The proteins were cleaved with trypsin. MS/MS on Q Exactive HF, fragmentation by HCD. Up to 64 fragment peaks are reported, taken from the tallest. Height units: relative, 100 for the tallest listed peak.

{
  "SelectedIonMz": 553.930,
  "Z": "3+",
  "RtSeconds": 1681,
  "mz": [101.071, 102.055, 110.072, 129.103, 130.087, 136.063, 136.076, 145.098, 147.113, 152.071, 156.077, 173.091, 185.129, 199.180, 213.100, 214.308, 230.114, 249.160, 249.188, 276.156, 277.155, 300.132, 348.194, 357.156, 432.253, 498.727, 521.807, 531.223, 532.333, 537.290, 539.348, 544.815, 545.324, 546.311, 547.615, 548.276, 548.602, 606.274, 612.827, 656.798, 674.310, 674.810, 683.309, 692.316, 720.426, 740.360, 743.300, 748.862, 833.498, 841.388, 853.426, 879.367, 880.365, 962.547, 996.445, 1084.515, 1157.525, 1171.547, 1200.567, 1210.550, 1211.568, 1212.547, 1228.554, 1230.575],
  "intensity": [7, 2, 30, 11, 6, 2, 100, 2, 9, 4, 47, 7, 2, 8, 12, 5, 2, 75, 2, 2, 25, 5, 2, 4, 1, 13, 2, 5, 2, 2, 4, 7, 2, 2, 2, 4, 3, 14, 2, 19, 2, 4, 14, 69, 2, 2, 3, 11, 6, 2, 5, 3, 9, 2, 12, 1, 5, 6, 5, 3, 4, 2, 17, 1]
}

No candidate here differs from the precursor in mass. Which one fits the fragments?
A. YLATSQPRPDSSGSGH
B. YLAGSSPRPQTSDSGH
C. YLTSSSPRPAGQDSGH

A fits best. Tally of matched b and y ions: 14 for A, 8 for B and 6 for C.

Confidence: 0.99
What each peak is:
ion	m/z
imm Y	136.076
a2+	249.160
y14++	692.316
y1+	156.077
imm H	110.072
b2+	277.155
y13++	656.798
y14-H2O++	683.309
y12++	606.274
y10++	498.727
y10+	996.445
y2+	213.100
y15++	748.862
imm Q	101.071
internal-AT	173.091
y6+	531.223
y3+	300.132
y4+	357.156
y8+	743.300
internal-AT-CO	145.098
b3+	348.194
internal-LA	185.129